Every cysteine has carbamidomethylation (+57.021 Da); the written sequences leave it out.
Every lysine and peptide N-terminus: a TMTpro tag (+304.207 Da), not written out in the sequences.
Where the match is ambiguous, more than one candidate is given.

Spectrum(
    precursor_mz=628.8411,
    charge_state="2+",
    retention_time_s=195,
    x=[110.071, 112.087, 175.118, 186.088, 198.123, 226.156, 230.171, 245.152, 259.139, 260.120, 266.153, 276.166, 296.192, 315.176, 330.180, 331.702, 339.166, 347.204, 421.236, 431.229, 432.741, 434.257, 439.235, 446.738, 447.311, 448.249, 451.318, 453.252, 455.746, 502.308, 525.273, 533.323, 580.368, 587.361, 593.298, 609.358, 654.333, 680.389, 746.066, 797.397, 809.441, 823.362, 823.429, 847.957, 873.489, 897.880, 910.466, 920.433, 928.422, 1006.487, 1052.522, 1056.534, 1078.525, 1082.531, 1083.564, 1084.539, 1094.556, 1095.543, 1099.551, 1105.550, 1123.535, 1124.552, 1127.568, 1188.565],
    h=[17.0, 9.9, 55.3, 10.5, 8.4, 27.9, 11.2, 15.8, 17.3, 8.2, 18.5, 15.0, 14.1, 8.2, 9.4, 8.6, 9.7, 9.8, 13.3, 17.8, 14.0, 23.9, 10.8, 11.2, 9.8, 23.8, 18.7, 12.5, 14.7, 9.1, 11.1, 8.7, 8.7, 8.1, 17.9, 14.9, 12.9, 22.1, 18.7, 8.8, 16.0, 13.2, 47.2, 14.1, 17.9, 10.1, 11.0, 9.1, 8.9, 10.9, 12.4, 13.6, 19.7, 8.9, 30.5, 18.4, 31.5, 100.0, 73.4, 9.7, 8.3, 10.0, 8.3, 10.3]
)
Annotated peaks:
| m/z | ion |
|---|---|
| 112.087 | immonium R-NH3 |
| 175.118 | y1 |
| 259.139 | y2-NH3 |
| 276.166 | y2 |
| 330.180 | y3-NH3 |
| 347.204 | y3 |
| 431.229 | y4-NH3 |
| 434.257 | b1 |
| 448.249 | y4 |
| 533.323 | b2 |
| 680.389 | b3 |
| 809.441 | b4 |
| 823.429 | y7 |
| 910.466 | b5 |
Best match: EVFETATR
Match probability: 0.99
PTMs: only the fixed ones
Formula: C49[13C]7H90N12[15N]2O18
Monoisotopic mass: 1255.6733 Da
Mass error: -4.5 ppm
Matched intensity: 26%
Taxon: Homo sapiens
Measured neutral mass: 1255.668 Da

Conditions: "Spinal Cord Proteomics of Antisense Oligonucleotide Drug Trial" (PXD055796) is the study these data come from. In terms of species, the sample is from Homo sapiens. The sample: run type: fraction series; material: spinal cord tissue; extract: high-pH reversed-phase peptide fraction; fraction: 58. For digestion, trypsin was used. Acquisition details: instrument Orbitrap Astral, fragmentation HCD.